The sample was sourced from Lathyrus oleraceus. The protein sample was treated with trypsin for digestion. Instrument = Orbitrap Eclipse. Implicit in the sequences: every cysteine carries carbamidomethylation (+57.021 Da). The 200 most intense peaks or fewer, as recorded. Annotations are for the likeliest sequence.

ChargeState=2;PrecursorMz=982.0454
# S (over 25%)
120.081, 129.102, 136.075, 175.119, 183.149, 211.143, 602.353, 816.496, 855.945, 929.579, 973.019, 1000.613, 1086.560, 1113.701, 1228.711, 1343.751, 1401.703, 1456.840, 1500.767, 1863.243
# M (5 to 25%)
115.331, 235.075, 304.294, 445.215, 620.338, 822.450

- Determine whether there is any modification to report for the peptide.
  No modification to report.

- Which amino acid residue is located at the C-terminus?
  R, arginine.

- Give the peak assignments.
  y1 +R: 175.12
y6: 602.35
y8 +LT: 816.50
y9 +I: 929.58
y10 +A: 1000.61
y11 +I: 1113.70
y12 +D: 1228.71
y13 +D: 1343.75
y14 +L: 1456.84
b5: 620.34
b13-17: 1401.70
imm Y: 136.08

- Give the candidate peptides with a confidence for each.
  KSQYLDDIAILTGGTVIR (high)